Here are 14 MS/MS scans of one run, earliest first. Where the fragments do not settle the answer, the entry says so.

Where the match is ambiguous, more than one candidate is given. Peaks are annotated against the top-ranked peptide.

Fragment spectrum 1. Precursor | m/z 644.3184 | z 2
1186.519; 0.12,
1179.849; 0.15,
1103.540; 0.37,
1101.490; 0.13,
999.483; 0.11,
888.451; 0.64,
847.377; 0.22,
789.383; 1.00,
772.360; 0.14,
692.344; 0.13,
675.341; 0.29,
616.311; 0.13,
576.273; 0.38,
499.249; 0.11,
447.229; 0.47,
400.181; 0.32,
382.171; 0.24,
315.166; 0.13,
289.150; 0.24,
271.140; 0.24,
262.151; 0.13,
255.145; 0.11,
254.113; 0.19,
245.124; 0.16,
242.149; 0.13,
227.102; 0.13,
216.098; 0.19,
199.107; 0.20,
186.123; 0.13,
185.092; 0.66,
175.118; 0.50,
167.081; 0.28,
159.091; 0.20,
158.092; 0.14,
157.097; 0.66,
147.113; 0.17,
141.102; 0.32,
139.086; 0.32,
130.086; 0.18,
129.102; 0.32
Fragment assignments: y(1) +R at 175.118; y(2) +S at 262.151; y(4) +GQ at 447.229; y(5) +E at 576.273; y(6) +V at 675.341; y(7) +N at 789.383; y(8) +V at 888.451; y(10) +SQ at 1103.540; b(2) +[Delta:H(2)C(2)]-AS at 185.092; b(4) +SQ at 400.181; b(5) +V at 499.249; y(1)-NH3 at 158.092; y(2)-NH3 at 245.124; y(7)-NH3 at 772.360; y(9)-NH3 at 999.483; b(2)-H2O at 167.081; b(3)-H2O at 254.113; b(4)-H2O at 382.171; a(2) at 157.097; internal-SQ at 216.098; internal-SQV at 315.166
Hits: {"[Delta:H(2)C(2)]-ASSQVNVEGQSR": "85%", "something unlisted": "15%"}
Mods: an acetaldehyde adduct on the N-terminus | Calculated monoisotopic mass: 1286.6215 Da | Error: +0.6 ppm | Bond coverage: 8 of 11 | Species: Homo sapiens | Observed mass: 1286.622 Da

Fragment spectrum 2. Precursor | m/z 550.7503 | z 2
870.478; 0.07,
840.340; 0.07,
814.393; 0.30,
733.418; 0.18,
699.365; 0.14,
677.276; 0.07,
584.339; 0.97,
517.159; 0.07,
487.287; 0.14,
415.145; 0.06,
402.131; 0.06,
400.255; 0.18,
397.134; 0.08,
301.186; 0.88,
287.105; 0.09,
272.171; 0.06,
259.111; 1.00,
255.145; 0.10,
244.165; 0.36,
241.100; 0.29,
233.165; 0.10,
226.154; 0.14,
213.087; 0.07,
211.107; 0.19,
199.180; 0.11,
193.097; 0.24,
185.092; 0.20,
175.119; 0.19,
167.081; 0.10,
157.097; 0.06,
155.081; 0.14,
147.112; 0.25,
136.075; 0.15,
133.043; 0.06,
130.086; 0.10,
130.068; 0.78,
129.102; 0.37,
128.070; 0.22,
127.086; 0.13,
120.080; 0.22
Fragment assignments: y(1) +K at 147.112; y(2) +P at 244.165; y(3) +G at 301.186; y(4) +V at 400.255; y(5) +S at 487.287; y(6) +P at 584.339; y(7) +D at 699.365; y(8) +D at 814.393; b(2) +[Delta:H(2)C(2)]-EM at 287.105; b(3) +D at 402.131; b(4) +D at 517.159; y(1)-H2O at 129.102; y(1)-NH3 at 130.086; y(2)-H2O at 226.154; a(1) at 128.070; a(2) at 259.111; internal-GP-CO at 127.086; internal-GP at 155.081; internal-VG at 157.097; internal-PS-H2O at 167.081; internal-PS at 185.092; internal-DP at 213.087; internal-DDPS at 415.145
Hits: {"[Delta:H(2)C(2)]-EMDDPSVGPK": "90%"}
Mods: an acetaldehyde adduct on the N-terminus | Calculated monoisotopic mass: 1099.4856 Da | Error: +0.4 ppm | Bond coverage: 8 of 9 | Species: Homo sapiens | Observed mass: 1099.486 Da

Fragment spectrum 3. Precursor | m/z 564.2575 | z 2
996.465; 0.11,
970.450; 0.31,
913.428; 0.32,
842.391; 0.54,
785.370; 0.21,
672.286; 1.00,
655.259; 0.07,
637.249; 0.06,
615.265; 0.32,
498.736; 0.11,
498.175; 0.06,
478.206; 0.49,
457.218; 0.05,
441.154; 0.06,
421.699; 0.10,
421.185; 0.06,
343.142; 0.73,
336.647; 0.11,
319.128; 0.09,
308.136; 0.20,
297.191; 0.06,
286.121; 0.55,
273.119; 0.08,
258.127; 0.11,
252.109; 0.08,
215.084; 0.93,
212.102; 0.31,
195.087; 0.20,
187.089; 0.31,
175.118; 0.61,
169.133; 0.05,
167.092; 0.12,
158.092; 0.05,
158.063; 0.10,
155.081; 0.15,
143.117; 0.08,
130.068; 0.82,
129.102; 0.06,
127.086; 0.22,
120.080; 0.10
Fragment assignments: y(1) +R at 175.118; y(3) +MD at 421.185; y(4) +G at 478.206; y(5) +H at 615.265; y(5)^2 at 308.136; y(6) +G at 672.286; y(6)^2 at 336.647; y(7) +L at 785.370; y(8) +G at 842.391; y(8)^2 at 421.699; y(9) +A at 913.428; y(9)^2 at 457.218; y(10) +G at 970.450; b(1) +[Delta:H(2)C(2)]-M at 158.063; b(2) +G at 215.084; b(3) +A at 286.121; b(4) +G at 343.142; y(1)-NH3 at 158.092; y(2)-NH3 at 273.119; y(6)-NH3 at 655.259; a(1) at 130.068; a(2) at 187.089; a(3) at 258.127; internal-GH-CO at 167.092; internal-GH at 195.087; internal-GHG at 252.109; internal-HGMD at 441.154
Hits: {"[Delta:H(2)C(2)]-MGAGLGHGMDR": "90%"}
Mods: an acetaldehyde adduct on the N-terminus | Calculated monoisotopic mass: 1126.5012 Da | Error: -0.7 ppm | Bond coverage: 9 of 10 | Species: Homo sapiens | Observed mass: 1126.500 Da

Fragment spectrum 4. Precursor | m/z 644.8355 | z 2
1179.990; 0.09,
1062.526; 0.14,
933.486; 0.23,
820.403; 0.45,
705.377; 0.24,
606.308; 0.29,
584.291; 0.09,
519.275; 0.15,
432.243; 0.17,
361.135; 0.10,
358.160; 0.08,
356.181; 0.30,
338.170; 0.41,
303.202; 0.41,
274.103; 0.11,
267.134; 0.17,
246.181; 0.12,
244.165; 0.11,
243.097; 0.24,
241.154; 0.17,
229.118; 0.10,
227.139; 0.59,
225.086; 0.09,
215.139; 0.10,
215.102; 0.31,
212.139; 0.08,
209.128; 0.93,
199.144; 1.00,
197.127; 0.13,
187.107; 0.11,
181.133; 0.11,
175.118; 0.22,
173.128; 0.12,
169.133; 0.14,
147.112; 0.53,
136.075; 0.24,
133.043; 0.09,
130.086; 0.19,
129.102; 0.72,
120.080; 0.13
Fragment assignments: y(1) +K at 147.112; y(2) +V at 246.181; y(3) +G at 303.202; y(4) +E at 432.243; y(5) +S at 519.275; y(6) +S at 606.308; y(7) +V at 705.377; y(8) +D at 820.403; y(9) +I at 933.486; y(10) +E at 1062.526; b(2) +[Delta:H(2)C(2)]-LS at 227.139; b(3) +E at 356.181; b(5) +ID at 584.291; y(1)-H2O at 129.102; y(1)-NH3 at 130.086; b(2)-H2O at 209.128; b(3)-H2O at 338.170; a(2) at 199.144; internal-VS at 187.107; internal-DV at 215.102; internal-ID at 229.118; internal-SEG at 274.103; internal-EID at 358.160; internal-SSEG at 361.135
Hits: {"[Delta:H(2)C(2)]-LSEIDVSSEGVK": "85%", "something unlisted": "15%"}
Mods: an acetaldehyde adduct on the N-terminus | Calculated monoisotopic mass: 1287.6558 Da | Error: +0.5 ppm | Bond coverage: 10 of 11 | Species: Homo sapiens | Observed mass: 1287.656 Da

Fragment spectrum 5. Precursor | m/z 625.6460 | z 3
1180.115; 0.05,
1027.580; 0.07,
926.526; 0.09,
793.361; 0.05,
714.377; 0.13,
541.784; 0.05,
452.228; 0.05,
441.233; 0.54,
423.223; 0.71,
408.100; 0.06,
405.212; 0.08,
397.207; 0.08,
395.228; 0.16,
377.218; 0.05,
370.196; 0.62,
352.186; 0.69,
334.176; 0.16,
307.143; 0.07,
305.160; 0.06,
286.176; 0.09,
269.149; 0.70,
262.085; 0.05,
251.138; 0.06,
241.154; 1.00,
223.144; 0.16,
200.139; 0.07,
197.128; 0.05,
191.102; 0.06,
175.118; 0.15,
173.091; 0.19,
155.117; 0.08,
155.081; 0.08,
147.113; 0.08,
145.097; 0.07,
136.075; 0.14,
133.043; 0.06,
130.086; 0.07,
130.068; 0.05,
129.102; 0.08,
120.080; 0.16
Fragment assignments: y(1) +K at 147.113; y(2) +C[Carbamidomethyl] at 307.143; y(7) at 793.361; b(1) +[Delta:H(2)C(2)]-K at 155.117; b(9)^2 at 541.784; y(1)-H2O at 129.102; y(1)-NH3 at 130.086; Imm-F at 120.080; Imm-C(cam) at 133.043; Imm-Y at 136.075
Hits: {"[Delta:H(2)C(2)]-KLTALDYHNPAGFNC[Carbamidomethyl]K": "30%", "TC[Carbamidomethyl]AYTNHTVLPEALER": "10%", "something unlisted": "60%"}
Another sequence also explains some of the peaks.
Observed mass: 1873.916 Da

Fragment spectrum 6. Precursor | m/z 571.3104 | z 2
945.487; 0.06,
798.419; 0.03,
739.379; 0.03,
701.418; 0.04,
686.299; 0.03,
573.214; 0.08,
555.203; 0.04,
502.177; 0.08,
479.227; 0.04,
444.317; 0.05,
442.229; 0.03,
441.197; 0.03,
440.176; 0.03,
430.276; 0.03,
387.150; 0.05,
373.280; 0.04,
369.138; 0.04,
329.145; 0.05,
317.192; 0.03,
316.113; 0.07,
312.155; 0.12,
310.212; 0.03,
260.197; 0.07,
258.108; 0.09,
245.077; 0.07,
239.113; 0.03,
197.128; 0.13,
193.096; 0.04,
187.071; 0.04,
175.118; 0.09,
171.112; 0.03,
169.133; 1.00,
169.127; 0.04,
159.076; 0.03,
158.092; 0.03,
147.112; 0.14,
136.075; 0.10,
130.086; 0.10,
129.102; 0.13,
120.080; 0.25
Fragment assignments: y(1) +K at 147.112; y(2) +L at 260.197; y(3) +L at 373.280; y(4) +A at 444.317; y(7) +AAD at 701.418; y(9) +DE at 945.487; b(2) +[Delta:H(2)C(2)]-AV at 197.128; b(3) +D at 312.155; b(4) +E at 441.197; y(1)-H2O at 129.102; y(1)-NH3 at 130.086; a(2) at 169.133; internal-AD-CO at 159.076; internal-AD at 187.071; internal-DE at 245.077; internal-AAD at 258.108; internal-DEA at 316.113; internal-AADA at 329.145; internal-DEAA at 387.150
Hits: {"[Delta:H(2)C(2)]-AVDEAADALLK": "85%", "something unlisted": "15%"}
Mods: an acetaldehyde adduct on the N-terminus | Calculated monoisotopic mass: 1140.6027 Da | Error: +3.1 ppm | Bond coverage: 7 of 10 | Species: Homo sapiens | Observed mass: 1140.606 Da

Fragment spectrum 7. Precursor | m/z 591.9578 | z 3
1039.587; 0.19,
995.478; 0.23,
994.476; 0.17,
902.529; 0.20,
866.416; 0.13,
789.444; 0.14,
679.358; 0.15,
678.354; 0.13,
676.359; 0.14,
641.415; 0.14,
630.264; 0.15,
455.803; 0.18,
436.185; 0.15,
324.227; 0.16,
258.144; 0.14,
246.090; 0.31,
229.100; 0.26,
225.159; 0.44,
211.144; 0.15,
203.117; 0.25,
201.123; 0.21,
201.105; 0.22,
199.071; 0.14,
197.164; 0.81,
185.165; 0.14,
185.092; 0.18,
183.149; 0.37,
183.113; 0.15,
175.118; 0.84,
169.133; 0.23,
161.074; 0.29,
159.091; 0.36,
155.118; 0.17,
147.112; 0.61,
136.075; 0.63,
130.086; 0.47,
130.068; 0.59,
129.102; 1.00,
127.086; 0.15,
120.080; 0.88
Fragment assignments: y(1) +K at 147.112; y(3) +C[Carbamidomethyl]E at 436.185; y(5) +GH at 630.264; b(2) +[Delta:H(2)C(2)]-VV at 225.159; b(3) +V at 324.227; y(1)-H2O at 129.102; y(1)-NH3 at 130.086; y(2)-H2O at 258.144; y(2)-NH3^2 at 130.068; a(2) at 197.164
Hits: {"[Delta:H(2)C(2)]-VVVLM[Oxidation]GSTSDLGHC[Carbamidomethyl]EK": "40%", "something unlisted": "60%"}
Observed mass: 1772.852 Da

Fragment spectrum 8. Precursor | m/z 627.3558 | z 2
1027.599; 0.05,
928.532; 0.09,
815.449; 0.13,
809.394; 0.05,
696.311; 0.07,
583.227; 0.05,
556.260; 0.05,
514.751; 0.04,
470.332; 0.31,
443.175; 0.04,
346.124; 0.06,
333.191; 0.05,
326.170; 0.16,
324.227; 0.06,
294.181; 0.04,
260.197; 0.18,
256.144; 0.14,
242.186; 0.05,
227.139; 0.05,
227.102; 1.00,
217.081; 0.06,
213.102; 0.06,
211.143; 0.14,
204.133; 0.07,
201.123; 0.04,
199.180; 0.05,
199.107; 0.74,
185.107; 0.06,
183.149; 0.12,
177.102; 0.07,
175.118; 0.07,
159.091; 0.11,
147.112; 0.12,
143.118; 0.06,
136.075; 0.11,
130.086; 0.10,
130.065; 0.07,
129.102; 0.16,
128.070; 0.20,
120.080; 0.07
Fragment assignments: y(1) +K at 147.112; y(2) +L at 260.197; y(4) +PI at 470.332; y(7) +SEE at 815.449; y(8) +L at 928.532; y(9) +V at 1027.599; b(2) +[Delta:H(2)C(2)]-AE at 227.102; b(3) +V at 326.170; y(1)-H2O at 129.102; y(1)-NH3 at 130.086; y(2)-H2O at 242.186; a(2) at 199.107; internal-PI-CO at 183.149; internal-LS at 201.123; internal-PI at 211.143; internal-SE at 217.081; internal-PIL at 324.227; internal-SEE at 346.124; internal-SEEP at 443.175
Hits: {"[Delta:H(2)C(2)]-AEVLSEEPILK": "85%", "something unlisted": "15%"}
Mods: an acetaldehyde adduct on the N-terminus | Calculated monoisotopic mass: 1252.6915 Da | Error: +4.4 ppm | Bond coverage: 6 of 10 | Species: Homo sapiens | Observed mass: 1252.697 Da

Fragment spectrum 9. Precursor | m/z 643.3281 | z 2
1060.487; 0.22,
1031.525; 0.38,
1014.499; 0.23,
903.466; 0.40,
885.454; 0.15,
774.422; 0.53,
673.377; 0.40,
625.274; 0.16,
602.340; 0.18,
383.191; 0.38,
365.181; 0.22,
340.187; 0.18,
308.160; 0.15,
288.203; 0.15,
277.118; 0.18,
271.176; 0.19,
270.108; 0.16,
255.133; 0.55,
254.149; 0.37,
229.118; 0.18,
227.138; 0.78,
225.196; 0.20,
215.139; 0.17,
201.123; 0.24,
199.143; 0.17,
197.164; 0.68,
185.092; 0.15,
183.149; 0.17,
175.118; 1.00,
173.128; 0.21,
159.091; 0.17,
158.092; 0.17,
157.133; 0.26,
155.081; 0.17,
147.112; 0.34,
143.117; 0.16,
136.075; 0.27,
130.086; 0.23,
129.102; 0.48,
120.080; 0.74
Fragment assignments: y(1) +R at 175.118; y(2) +L at 288.203; y(4) +QW at 602.340; y(5) +A at 673.377; y(6) +T at 774.422; y(7) +E at 903.466; y(8) +Q at 1031.525; b(2) +[Delta:H(2)C(2)]-LD at 255.133; b(3) +Q at 383.191; y(1)-NH3 at 158.092; y(2)-NH3 at 271.176; y(7)-H2O at 885.454; y(8)-NH3 at 1014.499; b(3)-H2O at 365.181; a(2) at 227.138; Imm-W at 159.091
Hits: {"[Delta:H(2)C(2)]-LDQETAQWLR": "85%", "something unlisted": "15%"}
Mods: an acetaldehyde adduct on the N-terminus | Calculated monoisotopic mass: 1284.6462 Da | Error: -3.6 ppm | Bond coverage: 7 of 9 | Species: Homo sapiens | Observed mass: 1284.642 Da

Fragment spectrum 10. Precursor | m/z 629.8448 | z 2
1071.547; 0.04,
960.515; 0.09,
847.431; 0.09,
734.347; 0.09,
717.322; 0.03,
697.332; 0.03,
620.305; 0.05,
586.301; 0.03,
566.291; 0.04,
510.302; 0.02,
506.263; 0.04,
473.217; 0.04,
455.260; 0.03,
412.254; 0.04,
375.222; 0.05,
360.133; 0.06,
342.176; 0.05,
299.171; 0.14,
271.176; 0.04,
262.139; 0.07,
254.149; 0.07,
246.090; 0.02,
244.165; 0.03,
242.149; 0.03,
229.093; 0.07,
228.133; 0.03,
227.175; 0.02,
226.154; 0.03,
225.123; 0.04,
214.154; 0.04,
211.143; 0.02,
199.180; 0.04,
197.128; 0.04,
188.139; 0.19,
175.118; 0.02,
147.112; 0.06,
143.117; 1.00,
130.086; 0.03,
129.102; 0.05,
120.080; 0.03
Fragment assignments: y(1) +K at 147.112; y(2) +D at 262.139; y(3) +L at 375.222; y(4) +M at 506.263; y(5) +N at 620.305; y(6) +N at 734.347; y(7) +I at 847.431; y(8) +L at 960.515; b(2) +[Carbamidomethyl]-IQ at 299.171; b(3) +L at 412.254; y(1)-H2O at 129.102; y(1)-NH3 at 130.086; y(6)-NH3 at 717.322; y(9)-NH3 at 1071.547; a(1) at 143.117; a(2) at 271.176; internal-LI-CO at 199.180; internal-QL-CO at 214.154; internal-LI at 227.175; internal-IN at 228.133; internal-NN at 229.093; internal-QL at 242.149; internal-NM at 246.090; internal-INN at 342.176; internal-NNM at 360.133; internal-LINN at 455.260; internal-INNM at 473.217
Hits: {"[Carbamidomethyl]-IQLINNMLDK": "75%", "something unlisted": "25%"}
Observed mass: 1257.675 Da

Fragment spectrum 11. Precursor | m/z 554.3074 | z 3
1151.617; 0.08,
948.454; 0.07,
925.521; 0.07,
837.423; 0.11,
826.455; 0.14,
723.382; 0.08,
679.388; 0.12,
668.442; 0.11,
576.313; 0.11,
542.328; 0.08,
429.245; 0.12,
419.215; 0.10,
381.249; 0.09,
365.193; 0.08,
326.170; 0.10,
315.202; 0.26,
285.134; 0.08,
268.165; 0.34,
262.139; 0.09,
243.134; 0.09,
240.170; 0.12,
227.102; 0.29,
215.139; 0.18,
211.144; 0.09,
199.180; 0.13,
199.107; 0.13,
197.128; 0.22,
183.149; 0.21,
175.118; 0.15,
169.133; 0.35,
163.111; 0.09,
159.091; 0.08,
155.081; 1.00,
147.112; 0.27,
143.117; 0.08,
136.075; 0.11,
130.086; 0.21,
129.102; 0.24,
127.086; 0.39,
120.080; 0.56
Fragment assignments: y(1) +K at 147.112; y(3) +PA at 315.202; y(4) +N at 429.245; y(5) +L at 542.328; y(6) +H at 679.388; y(7) +F at 826.455; y(8) +V at 925.521; y(10) +PE at 1151.617; y(10)^2 at 576.313; b(2) +[Delta:H(2)C(2)]-AG at 155.081; b(3) +L at 268.165; b(4) +L at 381.249; y(1)-H2O at 129.102; y(1)-NH3 at 130.086; a(2) at 127.086; a(3) at 240.170; internal-EP-CO at 199.107; internal-LE-CO at 215.139; internal-EP at 227.102; internal-LE at 243.134; internal-FH at 285.134; internal-PEV at 326.170; internal-HLN at 365.193; internal-PEVFHL at 723.382; Imm-F at 120.080
Hits: {"[Delta:H(2)C(2)]-AGLLEPEVFHLNPAK": "85%", "something unlisted": "15%"}
Mods: an acetaldehyde adduct on the N-terminus | Calculated monoisotopic mass: 1659.8984 Da | Error: +1.2 ppm | Bond coverage: 11 of 14 | Species: Homo sapiens | Observed mass: 1659.900 Da

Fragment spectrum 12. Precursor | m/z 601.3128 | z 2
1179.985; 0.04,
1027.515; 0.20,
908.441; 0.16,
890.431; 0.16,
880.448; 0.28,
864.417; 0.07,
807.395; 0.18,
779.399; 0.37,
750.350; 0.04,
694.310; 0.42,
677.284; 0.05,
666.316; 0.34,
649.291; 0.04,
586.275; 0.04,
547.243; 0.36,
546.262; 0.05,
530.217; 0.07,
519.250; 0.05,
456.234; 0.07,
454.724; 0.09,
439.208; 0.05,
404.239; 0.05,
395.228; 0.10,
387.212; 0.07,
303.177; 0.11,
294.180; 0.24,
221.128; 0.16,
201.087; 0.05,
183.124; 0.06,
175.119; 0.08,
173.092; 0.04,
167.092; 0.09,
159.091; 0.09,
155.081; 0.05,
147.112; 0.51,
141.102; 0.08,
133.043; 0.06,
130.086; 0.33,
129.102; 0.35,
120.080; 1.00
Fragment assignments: y(1) +K at 147.112; y(2) +F at 294.180; y(3) +T at 395.228; b(1) +[Delta:H(2)C(2)]-R at 183.124; b(3) +GF at 387.212; b(4) +C[Carbamidomethyl] at 547.243; b(5) +F at 694.310; b(6) +I at 807.395; b(7) +T at 908.441; b(7)^2 at 454.724; y(1)-H2O at 129.102; y(1)-NH3 at 130.086; b(4)-NH3 at 530.217; b(5)-NH3 at 677.284; b(7)-H2O at 890.431; b(8)-H2O^2 at 519.250; a(5) at 666.316; a(6) at 779.399; a(7) at 880.448; Imm-F at 120.080; Imm-C(cam) at 133.043
Hits: {"[Delta:H(2)C(2)]-RGFC[Carbamidomethyl]FITFK": "90%"}
Mods: an acetaldehyde adduct on the N-terminus and carbamidomethylation on C4 | Calculated monoisotopic mass: 1200.6114 Da | Error: -0.3 ppm | Bond coverage: 7 of 8 | Species: Homo sapiens | Observed mass: 1200.611 Da

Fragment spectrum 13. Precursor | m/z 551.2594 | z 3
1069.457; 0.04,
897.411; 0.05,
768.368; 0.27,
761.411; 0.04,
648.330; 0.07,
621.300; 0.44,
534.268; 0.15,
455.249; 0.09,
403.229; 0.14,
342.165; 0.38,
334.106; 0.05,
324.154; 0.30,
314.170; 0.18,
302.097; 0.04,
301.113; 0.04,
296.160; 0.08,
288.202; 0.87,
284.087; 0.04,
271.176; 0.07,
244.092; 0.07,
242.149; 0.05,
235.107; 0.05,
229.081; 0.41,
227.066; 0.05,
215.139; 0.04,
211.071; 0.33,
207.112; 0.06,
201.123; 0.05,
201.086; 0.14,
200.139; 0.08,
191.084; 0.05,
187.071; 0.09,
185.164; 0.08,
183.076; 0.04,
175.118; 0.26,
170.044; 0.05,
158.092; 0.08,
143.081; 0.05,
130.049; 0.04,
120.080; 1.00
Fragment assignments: y(1) +R at 175.118; y(2) +L at 288.202; y(3) +D at 403.229; y(4) +M at 534.268; y(5) +S at 621.300; y(6) +F at 768.368; y(7) +E at 897.411; y(9) +DG at 1069.457; b(2) +[Delta:H(2)C(2)]-DS at 229.081; b(3) +L at 342.165; b(4) +L at 455.249; y(1)-NH3 at 158.092; y(2)-NH3 at 271.176; b(2)-H2O at 211.071; b(3)-H2O at 324.154; a(2) at 201.086; a(3) at 314.170; internal-GE at 187.071; internal-SL at 201.123; internal-FS-CO at 207.112; internal-FS at 235.107; internal-LQ at 242.149; internal-QD at 244.092; internal-DGE-H2O at 284.087; internal-QDG at 301.113; internal-DGE at 302.097; internal-SMD at 334.106; Imm-F at 120.080
Hits: {"[Delta:H(2)C(2)]-DSLLQDGEFSMDLR": "90%"}
Mods: an acetaldehyde adduct on the N-terminus | Calculated monoisotopic mass: 1650.7559 Da | Error: +0.3 ppm | Bond coverage: 11 of 13 | Species: Homo sapiens | Observed mass: 1650.756 Da

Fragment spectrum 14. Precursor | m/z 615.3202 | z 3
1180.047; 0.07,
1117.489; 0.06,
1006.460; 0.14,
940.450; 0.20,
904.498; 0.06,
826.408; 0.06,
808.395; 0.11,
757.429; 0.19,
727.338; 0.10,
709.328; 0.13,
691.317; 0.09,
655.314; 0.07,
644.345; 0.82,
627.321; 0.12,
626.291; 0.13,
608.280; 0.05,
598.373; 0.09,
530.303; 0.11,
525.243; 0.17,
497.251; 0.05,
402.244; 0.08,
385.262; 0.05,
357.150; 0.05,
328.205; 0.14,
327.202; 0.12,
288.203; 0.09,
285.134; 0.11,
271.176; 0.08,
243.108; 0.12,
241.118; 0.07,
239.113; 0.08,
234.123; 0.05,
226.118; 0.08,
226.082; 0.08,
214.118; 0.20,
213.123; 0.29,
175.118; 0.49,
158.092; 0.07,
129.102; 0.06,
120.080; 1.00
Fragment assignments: y(1) +R at 175.118; y(2) +L at 288.203; y(3) +N at 402.244; y(4) +Q at 530.303; y(5) +N at 644.345; y(6) +I at 757.429; y(7) +F at 904.498; b(2) +[Delta:H(2)C(2)]-DV at 241.118; b(4) +FH at 525.243; b(5) +T at 626.291; b(6) +T at 727.338; b(7) +V at 826.408; b(8) +N at 940.450; y(1)-NH3 at 158.092; y(2)-NH3 at 271.176; y(5)-NH3 at 627.321; b(5)-H2O at 608.280; b(6)-H2O at 709.328; b(7)-H2O at 808.395; a(2) at 213.123; a(4) at 497.251; internal-VN at 214.118; internal-HT at 239.113; internal-NQ at 243.108; internal-FH at 285.134; internal-NQN at 357.150; Imm-F at 120.080
Hits: {"[Delta:H(2)C(2)]-DVFHTTVNFINQNLR": "90%"}
Mods: an acetaldehyde adduct on the N-terminus | Calculated monoisotopic mass: 1842.9377 Da | Error: +0.6 ppm | Bond coverage: 12 of 14 | Species: Homo sapiens | Observed mass: 1842.939 Da

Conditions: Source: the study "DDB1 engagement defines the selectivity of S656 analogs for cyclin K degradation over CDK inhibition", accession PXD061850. The sample was obtained from Homo sapiens. The study characterises S656, a molecular glue degrader that drives CRL4-dependent degradation of cyclin K, found in a phenotypic screen of primary acute myeloid leukemia specimens. Whole-proteome mass spectrometry compared OCI-AML5 cells treated for 5 hours with 8 µM S656 or DMSO vehicle in biological triplicate. Sample conditions: strain: OCI-AML5; material: cells. Proteins were cut into peptides with trypsin. Tandem mass spectra were obtained on Q Exactive HF by means of HCD fragmentation.